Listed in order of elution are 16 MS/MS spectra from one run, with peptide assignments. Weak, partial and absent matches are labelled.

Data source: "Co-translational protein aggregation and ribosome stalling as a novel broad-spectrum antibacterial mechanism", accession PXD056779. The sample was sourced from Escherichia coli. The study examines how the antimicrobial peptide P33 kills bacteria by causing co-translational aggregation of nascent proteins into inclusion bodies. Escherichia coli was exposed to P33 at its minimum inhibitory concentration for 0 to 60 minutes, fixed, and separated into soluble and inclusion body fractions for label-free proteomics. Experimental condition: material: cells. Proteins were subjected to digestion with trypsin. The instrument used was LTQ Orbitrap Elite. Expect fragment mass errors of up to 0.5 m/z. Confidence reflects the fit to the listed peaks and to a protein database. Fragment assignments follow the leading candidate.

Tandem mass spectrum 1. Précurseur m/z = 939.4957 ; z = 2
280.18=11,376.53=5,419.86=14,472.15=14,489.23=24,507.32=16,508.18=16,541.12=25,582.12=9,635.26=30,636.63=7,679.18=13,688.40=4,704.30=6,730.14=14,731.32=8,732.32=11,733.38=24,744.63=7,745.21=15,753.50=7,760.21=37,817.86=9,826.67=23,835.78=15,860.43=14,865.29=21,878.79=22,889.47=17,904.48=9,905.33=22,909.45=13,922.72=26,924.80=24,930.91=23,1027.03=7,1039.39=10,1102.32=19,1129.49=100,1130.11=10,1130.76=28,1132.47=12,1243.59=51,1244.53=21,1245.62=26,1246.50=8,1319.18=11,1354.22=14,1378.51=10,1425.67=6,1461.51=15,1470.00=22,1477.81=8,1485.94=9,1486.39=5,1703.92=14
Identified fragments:
  280.18 b3
  489.23 b5-18
  507.32 b5
  635.26 b6
  732.32 b7-17
  744.63 y7
  835.78 y15(2+)
  904.48 y8
  1129.49 y10
  1243.59 y11
  1244.53 y11 isotope
  1477.81 b14
  1485.94 y13
  1703.92 b16
Potential peptides:
* AHALNKNPQC(+57.02)GQASLIR 99%
Explained intensity: 34%
Backbone bonds with an ion: 10 of 16
Protein: Uncharacterized protein YphG (yphG, P76585)
Observed mass: 1876.977 Da

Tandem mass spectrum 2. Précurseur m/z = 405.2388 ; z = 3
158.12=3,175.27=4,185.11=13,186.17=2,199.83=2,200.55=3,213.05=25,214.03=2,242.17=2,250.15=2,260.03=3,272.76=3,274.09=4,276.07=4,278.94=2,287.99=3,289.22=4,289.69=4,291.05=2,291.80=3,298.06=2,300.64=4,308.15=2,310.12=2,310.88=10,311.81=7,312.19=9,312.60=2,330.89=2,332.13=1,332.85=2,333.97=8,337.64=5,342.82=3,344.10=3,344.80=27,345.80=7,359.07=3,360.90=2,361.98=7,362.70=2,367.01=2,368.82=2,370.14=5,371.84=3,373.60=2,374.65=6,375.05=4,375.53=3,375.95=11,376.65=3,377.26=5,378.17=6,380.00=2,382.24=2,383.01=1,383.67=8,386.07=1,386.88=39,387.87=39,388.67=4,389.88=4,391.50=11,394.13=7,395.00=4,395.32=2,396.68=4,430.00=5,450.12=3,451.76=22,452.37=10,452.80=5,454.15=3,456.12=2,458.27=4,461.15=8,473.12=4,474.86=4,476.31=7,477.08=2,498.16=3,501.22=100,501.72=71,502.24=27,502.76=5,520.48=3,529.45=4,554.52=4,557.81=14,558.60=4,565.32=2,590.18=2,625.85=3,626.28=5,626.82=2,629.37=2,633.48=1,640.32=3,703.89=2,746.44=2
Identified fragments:
  185.11 a2
  213.05 b2
  312.19 b3
  344.80 y7(2+)
  383.67 b9-18(2+)
  451.76 y9(2+)
  501.22 y10(2+)
  557.81 y11(2+)
  640.32 b7
Potential peptides:
* VLVVDGGGSVRR 99%
Explained intensity: 31%
Backbone bonds with an ion: 5 of 11
Protein: Regulator of ribonuclease activity A (rraA, P0A8R2)
Observed mass: 1212.695 Da

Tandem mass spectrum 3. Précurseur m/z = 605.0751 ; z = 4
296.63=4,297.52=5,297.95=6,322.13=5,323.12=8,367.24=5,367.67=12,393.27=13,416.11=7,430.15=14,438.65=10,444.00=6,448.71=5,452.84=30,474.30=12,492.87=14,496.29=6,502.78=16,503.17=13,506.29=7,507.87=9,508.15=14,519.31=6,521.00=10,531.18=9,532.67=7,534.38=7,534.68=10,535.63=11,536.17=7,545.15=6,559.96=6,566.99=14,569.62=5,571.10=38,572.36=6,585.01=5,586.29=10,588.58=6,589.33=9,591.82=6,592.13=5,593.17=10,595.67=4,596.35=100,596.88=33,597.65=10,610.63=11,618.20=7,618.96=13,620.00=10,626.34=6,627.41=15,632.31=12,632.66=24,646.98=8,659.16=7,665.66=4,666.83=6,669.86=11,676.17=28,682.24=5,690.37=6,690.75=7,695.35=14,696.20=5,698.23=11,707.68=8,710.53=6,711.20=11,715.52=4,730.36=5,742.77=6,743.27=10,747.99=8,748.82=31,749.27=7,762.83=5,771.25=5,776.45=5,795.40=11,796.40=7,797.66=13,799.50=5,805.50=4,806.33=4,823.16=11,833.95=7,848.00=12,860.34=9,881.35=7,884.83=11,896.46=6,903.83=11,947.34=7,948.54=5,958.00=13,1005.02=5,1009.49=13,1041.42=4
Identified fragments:
  322.13 y2
  393.27 y3
  502.78 b10(2+)
  506.29 y4
  591.82 y12(2+)
  593.17 y5
  707.68 y15(2+)
  711.20 b16(2+) or y22(3+)
  748.82 b24(3+) or y16-18(2+)
  795.40 y7
  796.40 y7 isotope
  896.46 y8
Potential peptides:
* SAKHPVIAVTGSSGAGTTTTSLAFR 99%
Explained intensity: 13%
Backbone bonds with an ion: 8 of 24
Protein: Probable phosphoribulokinase (prkB, P0AEX5)
Observed mass: 2416.271 Da

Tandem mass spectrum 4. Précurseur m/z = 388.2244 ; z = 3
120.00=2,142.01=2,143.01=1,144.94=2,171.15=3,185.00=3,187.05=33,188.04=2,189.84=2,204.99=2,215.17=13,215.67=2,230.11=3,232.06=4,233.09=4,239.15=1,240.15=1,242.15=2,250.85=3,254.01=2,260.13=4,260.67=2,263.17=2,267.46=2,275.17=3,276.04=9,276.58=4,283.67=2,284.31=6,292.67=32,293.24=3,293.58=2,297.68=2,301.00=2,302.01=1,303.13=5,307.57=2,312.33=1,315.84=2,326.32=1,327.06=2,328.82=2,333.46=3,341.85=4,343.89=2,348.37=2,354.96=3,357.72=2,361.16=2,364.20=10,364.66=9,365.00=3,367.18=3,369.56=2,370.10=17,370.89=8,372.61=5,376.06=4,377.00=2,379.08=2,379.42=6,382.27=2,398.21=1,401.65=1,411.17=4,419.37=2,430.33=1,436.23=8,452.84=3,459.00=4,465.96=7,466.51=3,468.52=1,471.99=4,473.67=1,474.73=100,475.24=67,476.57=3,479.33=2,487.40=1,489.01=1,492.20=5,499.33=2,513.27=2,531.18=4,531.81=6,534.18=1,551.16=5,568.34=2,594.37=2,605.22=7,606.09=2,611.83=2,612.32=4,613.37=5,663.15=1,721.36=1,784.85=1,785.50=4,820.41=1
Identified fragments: nothing assigned
Potential peptides: unknown
Observed mass: 1161.651 Da

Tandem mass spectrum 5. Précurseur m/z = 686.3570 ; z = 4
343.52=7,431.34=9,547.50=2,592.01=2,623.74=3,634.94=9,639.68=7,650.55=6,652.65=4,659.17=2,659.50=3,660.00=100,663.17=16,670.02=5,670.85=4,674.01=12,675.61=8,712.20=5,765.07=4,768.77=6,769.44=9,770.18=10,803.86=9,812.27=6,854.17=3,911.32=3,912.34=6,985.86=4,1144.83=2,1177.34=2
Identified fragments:
  663.17 y12(2+) or y6
  768.77 y14(2+)
  803.86 y15(2+)
  911.32 y17(2+)
Potential peptides:
* (+42.01)-M(+15.99)FQQEVTITAPNGLHTRPAAQFVK 90%
Explained intensity: 12%
Backbone bonds with an ion: 3 of 23
Protein: Phosphocarrier protein HPr (ptsH, P0AA06)
Observed mass: 2741.399 Da

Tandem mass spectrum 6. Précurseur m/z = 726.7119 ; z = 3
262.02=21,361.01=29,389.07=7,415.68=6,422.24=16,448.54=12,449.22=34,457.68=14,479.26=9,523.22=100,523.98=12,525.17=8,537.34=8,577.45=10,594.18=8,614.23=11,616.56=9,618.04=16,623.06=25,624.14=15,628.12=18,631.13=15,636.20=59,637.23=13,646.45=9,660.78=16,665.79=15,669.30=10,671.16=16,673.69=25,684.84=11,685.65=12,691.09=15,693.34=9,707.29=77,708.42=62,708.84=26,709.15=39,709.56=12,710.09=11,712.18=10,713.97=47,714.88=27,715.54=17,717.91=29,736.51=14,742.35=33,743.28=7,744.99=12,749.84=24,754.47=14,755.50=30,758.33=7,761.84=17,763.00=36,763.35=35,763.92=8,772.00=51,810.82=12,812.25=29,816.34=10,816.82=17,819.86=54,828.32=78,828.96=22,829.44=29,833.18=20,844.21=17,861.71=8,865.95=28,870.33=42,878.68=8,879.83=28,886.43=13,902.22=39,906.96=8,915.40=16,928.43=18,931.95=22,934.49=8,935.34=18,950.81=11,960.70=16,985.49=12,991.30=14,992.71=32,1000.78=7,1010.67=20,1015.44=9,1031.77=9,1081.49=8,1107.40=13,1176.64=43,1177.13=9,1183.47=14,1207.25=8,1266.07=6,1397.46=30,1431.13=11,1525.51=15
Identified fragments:
  262.02 y2
  422.24 y3
  457.68 b10(2+)
  523.22 y4
  594.18 b13(2+)
  623.06 b14(2+)
  636.20 y5
  637.23 y5 isotope
  707.29 y6
  736.51 b16(2+)
  761.84 y15(2+)
  763.00 b17-18(2+)
  772.00 b17(2+)
  812.25 y16(2+)
  828.32 b18(2+)
  934.49 y8
  985.49 b11
  991.30 y9
Potential peptides:
* GGIKVTTASVASDGNLAITC(+57.02)SR 99%
Explained intensity: 28%
Backbone bonds with an ion: 11 of 21
Protein: Protein/nucleic acid deglycase 3 (yajL, Q46948)
Observed mass: 2177.114 Da

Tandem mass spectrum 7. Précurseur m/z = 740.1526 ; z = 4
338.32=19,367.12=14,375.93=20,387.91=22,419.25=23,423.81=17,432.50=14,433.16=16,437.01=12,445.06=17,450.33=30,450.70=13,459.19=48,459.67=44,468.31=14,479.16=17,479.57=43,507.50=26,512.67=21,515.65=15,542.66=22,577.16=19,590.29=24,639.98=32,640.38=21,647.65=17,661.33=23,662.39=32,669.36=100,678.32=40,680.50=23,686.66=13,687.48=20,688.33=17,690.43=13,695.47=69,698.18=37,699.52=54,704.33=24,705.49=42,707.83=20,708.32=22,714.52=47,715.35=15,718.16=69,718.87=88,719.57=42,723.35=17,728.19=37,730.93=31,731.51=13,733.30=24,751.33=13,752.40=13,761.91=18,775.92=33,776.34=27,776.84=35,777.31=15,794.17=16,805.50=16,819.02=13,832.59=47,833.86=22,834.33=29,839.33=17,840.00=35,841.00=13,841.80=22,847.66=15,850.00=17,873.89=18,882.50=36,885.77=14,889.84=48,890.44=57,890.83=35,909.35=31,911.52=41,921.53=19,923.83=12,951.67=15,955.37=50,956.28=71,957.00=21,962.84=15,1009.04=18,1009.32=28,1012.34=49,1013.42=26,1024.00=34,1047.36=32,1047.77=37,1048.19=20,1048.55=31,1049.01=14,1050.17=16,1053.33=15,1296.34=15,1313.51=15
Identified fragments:
  468.31 b9(2+) or y4-18
  590.29 b11(2+)
  704.33 b13(2+)
  733.30 b7-18
  751.33 b7
  761.91 b14(2+)
  775.92 y13(2+)
  832.59 y14(2+)
  839.33 y7
  882.50 y23(3+)
  890.44 y15(2+)
  955.37 y16(2+)
  1012.34 y17(2+)
  1047.77 y18(2+)
Potential peptides:
* EALKTAHIALMDIDPTRLEESHIVVR 90%
Explained intensity: 16%
Backbone bonds with an ion: 10 of 25
Protein: Alpha-galactosidase (melA, P06720)
Observed mass: 2956.581 Da

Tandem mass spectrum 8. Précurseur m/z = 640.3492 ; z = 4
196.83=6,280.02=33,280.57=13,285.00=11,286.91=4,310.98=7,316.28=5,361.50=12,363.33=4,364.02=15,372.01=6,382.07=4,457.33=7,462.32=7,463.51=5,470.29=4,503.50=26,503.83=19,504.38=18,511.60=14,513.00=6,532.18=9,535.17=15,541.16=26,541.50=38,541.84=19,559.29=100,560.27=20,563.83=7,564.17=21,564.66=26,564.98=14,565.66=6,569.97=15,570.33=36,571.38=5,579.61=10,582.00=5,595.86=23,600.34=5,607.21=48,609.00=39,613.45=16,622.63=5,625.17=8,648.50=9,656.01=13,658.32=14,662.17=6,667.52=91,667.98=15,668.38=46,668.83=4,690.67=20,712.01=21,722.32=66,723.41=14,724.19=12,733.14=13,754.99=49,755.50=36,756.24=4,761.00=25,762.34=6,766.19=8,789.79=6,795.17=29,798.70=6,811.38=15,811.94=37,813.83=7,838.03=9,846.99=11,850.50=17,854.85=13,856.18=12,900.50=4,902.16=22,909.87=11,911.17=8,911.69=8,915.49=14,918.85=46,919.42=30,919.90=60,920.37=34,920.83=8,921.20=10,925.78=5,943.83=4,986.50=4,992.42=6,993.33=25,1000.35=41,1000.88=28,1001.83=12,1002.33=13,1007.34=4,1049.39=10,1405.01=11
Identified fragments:
  363.33 y3
  462.32 y4
  503.83 b13(3+)
  541.50 b14(3+)
  559.29 y5
  560.27 y5 isotope
  570.33 b15(3+) or a5
  667.52 b17(3+)
  722.32 y6
  723.41 y6 isotope
  754.99 b13(2+)
  811.94 b14(2+)
  850.50 y7
  854.85 b15(2+)
  918.85 b16(2+)
  1000.35 b17(2+)
  1049.39 b18(2+)
Potential peptides:
* VDLNRPMKEILAQLSQYPVSTR 99%
Explained intensity: 34%
Backbone bonds with an ion: 7 of 21
Observed mass: 2557.368 Da

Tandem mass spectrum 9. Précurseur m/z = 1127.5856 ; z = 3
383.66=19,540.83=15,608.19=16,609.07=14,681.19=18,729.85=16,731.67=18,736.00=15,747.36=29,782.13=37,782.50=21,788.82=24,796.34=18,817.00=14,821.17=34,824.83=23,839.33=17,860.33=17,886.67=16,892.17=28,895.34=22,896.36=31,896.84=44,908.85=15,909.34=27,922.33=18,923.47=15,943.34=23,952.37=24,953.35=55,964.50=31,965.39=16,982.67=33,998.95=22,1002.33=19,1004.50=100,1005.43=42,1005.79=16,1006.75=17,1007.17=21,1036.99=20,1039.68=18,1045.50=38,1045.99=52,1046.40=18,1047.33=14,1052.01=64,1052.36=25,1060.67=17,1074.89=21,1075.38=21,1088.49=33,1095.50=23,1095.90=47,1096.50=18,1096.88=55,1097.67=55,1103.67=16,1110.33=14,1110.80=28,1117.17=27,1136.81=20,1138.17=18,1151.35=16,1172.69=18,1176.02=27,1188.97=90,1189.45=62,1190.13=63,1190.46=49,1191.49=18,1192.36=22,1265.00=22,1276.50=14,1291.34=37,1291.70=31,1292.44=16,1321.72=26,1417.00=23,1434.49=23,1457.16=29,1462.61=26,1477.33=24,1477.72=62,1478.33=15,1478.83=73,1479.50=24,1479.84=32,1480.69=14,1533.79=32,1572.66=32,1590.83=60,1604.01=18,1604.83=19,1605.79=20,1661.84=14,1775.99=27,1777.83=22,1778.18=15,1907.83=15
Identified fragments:
  608.19 y5
  681.19 b12(2+)
  860.33 b15(2+)
  896.36 b16(2+)
  922.33 b8-17
  952.37 b17(2+)
  1004.50 y9
  1005.43 y9 isotope
  1045.99 b18(2+)
  1095.90 b19(2+)
  1188.97 b21(2+)
  1291.34 y12
  1321.72 b24-18(2+)
  1477.72 y13
  1590.83 y14
  1604.01 b29(2+)
  1661.84 y15
  1775.99 y16
Potential peptides:
* IDIKPSREYASTIMNAIWTGEPSVIYGNVR 90%
Explained intensity: 25%
Backbone bonds with an ion: 10 of 29
Protein: Alpha-galactosidase (melA, P06720)
Observed mass: 3379.735 Da

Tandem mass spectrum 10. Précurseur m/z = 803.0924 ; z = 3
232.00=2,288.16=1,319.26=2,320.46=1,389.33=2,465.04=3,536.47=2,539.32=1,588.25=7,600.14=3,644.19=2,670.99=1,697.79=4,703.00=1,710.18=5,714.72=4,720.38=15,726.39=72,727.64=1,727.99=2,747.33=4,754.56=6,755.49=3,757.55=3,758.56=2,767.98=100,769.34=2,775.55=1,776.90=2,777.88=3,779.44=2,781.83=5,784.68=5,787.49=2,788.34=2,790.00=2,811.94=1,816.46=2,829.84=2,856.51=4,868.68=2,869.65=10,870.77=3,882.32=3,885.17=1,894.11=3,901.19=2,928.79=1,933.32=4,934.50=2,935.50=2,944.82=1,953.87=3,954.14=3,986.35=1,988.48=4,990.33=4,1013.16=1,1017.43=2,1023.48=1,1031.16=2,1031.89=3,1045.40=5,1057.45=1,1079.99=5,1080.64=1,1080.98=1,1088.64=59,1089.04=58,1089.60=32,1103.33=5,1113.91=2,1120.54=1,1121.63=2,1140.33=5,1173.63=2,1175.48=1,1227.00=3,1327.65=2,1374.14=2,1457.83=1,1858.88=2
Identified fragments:
  319.26 y3
  697.79 y12(2+)
  720.38 y19-18(3+)
  726.39 y19(3+)
  754.56 y13(2+)
  757.55 y7
  758.56 y7 isotope
  868.68 y15(2+)
  988.48 b17(2+)
  1045.40 b18(2+)
  1088.64 y19(2+) or b19(2+)
  1121.63 y10
  1858.88 b16-18
Potential peptides:
* AC(+57.02)PTNQEVLC(+57.02)LHNLLLVLSGR 99%
Explained intensity: 33%
Backbone bonds with an ion: 8 of 20
Protein: Uncharacterized protein YphG (yphG, P76585)
Observed mass: 2406.255 Da

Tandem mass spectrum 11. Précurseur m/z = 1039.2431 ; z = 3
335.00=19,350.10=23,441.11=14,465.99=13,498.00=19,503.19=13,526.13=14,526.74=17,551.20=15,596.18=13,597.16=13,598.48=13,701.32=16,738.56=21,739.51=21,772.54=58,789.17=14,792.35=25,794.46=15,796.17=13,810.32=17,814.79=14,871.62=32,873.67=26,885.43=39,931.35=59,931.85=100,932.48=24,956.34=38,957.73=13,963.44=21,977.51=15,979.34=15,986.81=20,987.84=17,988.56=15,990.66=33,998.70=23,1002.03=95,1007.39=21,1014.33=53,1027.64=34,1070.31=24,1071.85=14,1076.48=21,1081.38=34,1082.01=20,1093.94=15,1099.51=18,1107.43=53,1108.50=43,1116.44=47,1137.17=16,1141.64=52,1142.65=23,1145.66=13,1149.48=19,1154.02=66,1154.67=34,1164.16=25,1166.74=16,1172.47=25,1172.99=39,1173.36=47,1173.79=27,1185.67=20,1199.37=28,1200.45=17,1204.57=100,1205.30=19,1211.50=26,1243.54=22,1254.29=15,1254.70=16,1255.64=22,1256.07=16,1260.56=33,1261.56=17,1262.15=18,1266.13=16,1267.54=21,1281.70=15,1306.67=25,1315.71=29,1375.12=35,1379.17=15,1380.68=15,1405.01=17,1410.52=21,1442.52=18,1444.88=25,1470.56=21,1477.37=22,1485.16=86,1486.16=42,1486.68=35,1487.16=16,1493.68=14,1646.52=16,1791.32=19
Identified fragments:
  350.10 b4-18
  596.18 b6
  701.32 y6
  772.54 y7
  792.35 b8-18 or y15(2+)
  810.32 b8
  885.43 y8
  931.85 b17(2+)
  956.34 y9
  1027.64 y10
  1076.48 y19(2+)
  1116.44 b21(2+)
  1141.64 y11
  1142.65 y11 isotope
  1154.02 y21(2+)
  1172.99 b22(2+)
  1204.57 y22(2+)
  1254.70 y12
  1255.64 b12
  1260.56 y23(2+)
  1375.12 y25(2+)
  1379.17 b26(2+)
  1410.52 y26(2+)
  1485.16 b28(2+)
Potential peptides:
* APQAEVLTPGYKYNLTDINAAIALTQLVK 99%
Explained intensity: 35%
Backbone bonds with an ion: 16 of 28
Protein: UDP-4-amino-4-deoxy-L-arabinose--oxoglutarate aminotransferase (arnB, P77690)
Observed mass: 3114.707 Da

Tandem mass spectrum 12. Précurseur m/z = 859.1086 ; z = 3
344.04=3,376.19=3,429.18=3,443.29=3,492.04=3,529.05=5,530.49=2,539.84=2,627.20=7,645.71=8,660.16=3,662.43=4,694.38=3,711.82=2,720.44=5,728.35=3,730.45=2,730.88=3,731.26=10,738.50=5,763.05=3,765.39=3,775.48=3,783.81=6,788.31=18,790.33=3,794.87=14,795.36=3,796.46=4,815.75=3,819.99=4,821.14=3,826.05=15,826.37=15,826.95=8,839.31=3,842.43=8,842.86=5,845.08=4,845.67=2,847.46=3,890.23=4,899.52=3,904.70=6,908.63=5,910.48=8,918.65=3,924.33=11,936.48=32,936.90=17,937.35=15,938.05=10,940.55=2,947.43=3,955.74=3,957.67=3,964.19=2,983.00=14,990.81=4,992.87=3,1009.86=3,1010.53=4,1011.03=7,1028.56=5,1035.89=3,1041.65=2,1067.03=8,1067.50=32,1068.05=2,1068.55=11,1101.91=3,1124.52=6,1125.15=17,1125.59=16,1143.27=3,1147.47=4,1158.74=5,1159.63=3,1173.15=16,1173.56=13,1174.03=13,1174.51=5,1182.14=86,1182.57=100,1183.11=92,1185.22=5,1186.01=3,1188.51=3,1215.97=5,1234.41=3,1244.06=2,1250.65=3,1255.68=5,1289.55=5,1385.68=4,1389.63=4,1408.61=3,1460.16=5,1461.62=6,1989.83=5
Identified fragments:
  376.19 y3
  720.44 y7
  730.45 y14(2+)
  788.31 y22(3+)
  794.87 y15(2+)
  826.05 y23(3+)
  936.48 y18(2+)
  1067.50 y20(2+)
  1124.52 y21(2+)
  1158.74 y11
  1159.63 y11 isotope
  1289.55 y12
Potential peptides:
* VINDNFGIIEGLMTTVHATTATQK at M+1 90%
Explained intensity: 16%
Backbone bonds with an ion: 11 of 23
Observed mass: 2574.304 Da (M+1 peak)

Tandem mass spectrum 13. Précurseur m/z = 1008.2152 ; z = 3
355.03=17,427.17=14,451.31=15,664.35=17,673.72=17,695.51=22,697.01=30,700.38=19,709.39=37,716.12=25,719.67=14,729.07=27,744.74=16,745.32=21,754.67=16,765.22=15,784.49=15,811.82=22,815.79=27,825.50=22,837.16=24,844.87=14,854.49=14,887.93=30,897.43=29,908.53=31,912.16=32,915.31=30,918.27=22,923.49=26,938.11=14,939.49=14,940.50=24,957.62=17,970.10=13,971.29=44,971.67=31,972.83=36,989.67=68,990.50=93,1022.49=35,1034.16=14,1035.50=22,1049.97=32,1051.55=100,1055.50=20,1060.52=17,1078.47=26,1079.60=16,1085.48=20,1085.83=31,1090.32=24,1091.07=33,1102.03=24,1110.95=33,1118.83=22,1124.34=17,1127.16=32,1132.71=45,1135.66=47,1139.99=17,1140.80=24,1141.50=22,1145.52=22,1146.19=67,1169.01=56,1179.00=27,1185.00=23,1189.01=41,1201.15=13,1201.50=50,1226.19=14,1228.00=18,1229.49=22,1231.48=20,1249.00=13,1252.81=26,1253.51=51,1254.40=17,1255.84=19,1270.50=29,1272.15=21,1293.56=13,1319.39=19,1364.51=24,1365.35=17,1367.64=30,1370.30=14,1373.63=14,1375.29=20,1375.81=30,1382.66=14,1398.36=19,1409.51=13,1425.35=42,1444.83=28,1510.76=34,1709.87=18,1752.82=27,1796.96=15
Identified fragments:
  700.38 y12(2+)
  825.50 y7-18
  854.49 b9
  939.49 y8-18
  940.50 y8-17
  957.62 y8
  1049.97 y18(2+)
  1085.48 y19(2+)
  1091.07 b21(2+)
  1135.66 y20(2+)
  1139.99 b22(2+)
  1141.50 y10
  1253.51 b24(2+)
  1270.50 y23(2+) or y11
  1370.30 y25(2+)
  1375.29 b26(2+)
  1382.66 b14
  1510.76 b15
  1752.82 b17
Potential peptides:
* ALVTVGVLTAEEQAQLEEALNVLLEDVR 90%
Explained intensity: 18%
Backbone bonds with an ion: 14 of 27
Protein: Argininosuccinate lyase (argH, Q8X730)
Observed mass: 3021.624 Da

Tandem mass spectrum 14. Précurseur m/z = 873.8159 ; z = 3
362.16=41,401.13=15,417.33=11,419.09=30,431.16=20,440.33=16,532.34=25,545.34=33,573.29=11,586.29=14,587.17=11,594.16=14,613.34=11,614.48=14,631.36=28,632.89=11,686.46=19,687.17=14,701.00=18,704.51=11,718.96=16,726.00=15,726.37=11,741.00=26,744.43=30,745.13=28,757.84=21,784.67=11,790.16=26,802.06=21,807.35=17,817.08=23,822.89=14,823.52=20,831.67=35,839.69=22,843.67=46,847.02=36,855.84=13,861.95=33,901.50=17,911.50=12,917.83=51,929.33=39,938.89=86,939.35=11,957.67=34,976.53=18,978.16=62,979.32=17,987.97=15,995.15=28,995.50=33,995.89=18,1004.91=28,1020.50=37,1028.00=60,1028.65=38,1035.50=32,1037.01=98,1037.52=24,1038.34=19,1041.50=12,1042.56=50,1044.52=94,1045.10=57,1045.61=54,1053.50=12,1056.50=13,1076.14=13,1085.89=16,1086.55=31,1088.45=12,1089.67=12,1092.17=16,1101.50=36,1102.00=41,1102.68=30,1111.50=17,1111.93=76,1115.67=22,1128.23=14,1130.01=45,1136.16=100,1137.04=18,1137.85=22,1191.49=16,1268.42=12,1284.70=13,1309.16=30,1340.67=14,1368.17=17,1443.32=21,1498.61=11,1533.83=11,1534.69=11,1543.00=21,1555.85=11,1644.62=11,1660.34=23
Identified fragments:
  362.16 y3
  401.13 y4-18
  419.09 y4
  431.16 b4-18
  532.34 y5
  613.34 y6-18
  631.36 y6
  686.46 b7-18
  704.51 b7
  726.37 y7-18
  744.43 y7
  822.89 y15(2+)
  938.89 b18(2+)
  995.50 b19(2+)
  1037.01 y20(2+)
  1044.52 b20(2+)
  1086.55 y21(2+)
  1088.45 b11
  1092.17 b21-18(2+)
  1101.50 b21(2+)
  1130.01 b22(2+)
Potential peptides:
* YALTVGVGTLLDAEEVMILVLGSQK 90%
Explained intensity: 27%
Backbone bonds with an ion: 10 of 24
Protein: Glucosamine-6-phosphate deaminase (nagB, P0A760)
Observed mass: 2618.426 Da

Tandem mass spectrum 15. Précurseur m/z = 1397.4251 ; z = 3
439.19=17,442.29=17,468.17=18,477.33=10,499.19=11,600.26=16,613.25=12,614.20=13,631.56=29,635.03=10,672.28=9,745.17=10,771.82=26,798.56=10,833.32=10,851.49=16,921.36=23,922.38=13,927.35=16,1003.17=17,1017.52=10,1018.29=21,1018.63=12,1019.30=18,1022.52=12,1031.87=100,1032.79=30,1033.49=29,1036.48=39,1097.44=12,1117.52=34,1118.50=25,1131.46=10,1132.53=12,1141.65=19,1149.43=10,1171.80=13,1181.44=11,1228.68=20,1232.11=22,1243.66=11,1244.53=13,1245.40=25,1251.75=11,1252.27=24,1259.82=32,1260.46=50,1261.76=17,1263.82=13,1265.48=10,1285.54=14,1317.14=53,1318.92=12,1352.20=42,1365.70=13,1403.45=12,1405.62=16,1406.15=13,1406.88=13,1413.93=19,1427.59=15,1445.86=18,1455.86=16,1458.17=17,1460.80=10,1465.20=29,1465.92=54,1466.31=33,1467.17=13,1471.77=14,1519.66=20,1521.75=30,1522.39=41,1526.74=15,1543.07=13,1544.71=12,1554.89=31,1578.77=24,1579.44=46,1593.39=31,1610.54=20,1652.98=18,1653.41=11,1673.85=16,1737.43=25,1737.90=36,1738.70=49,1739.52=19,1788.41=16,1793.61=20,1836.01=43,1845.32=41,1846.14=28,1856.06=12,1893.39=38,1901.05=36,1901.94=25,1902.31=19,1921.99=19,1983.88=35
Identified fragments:
  600.26 b5-18
  745.17 y21(3+) or b14(2+)
  921.36 y8
  922.38 y8 isotope
  1017.52 b9-18
  1036.48 y9
  1117.52 y21(2+)
  1132.53 y10-17
  1149.43 y10
  1243.66 b11-18
  1259.82 y24(2+)
  1261.76 b11
  1352.20 y26(2+)
  1465.20 y29(2+) or b29(2+)
  1471.77 b14-17
  1519.66 y14
  1521.75 y30(2+) or b30(2+)
  1578.77 y31(2+)
  1737.90 y34(2+)
Potential peptides:
* QVYLNVGNFLLGVAALGLDAVPIEGFDAAILDAEFGLKEK 90%
Explained intensity: 19%
Backbone bonds with an ion: 10 of 39
Observed mass: 4189.253 Da

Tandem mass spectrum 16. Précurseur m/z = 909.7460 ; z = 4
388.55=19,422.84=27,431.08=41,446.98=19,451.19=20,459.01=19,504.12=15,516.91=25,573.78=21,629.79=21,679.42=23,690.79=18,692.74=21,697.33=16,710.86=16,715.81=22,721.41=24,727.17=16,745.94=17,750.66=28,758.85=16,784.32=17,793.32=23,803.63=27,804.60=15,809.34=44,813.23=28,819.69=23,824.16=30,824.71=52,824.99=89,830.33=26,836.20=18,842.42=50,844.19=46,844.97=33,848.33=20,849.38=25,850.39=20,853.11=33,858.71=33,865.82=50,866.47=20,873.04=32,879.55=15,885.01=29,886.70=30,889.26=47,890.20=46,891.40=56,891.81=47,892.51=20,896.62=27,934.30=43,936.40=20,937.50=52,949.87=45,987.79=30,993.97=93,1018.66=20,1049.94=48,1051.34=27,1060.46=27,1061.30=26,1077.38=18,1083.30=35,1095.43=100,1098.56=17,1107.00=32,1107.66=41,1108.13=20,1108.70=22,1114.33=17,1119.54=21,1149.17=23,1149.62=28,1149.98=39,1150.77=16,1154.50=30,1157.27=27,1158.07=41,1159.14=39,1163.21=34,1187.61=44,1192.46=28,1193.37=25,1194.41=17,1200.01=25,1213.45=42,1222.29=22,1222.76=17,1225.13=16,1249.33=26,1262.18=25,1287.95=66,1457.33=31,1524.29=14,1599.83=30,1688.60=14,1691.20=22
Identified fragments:
  793.32 b7-18
  824.71 y16(2+) or b16(2+)
  848.33 y25(3+)
  889.26 b17(2+)
  937.50 b18(2+)
  1051.34 y20(2+)
  1060.46 b32(3+)
  1095.43 b22(2+)
  1107.66 y21(2+)
  1457.33 b30(2+)
Potential peptides:
* DRASYAFALVSVAAIIQPDGSGRVALGGVAHKPWR 99%
Explained intensity: 14%
Backbone bonds with an ion: 8 of 34
Protein: Aldehyde oxidoreductase FAD-binding subunit PaoB (paoB, P77324)
Observed mass: 3634.955 Da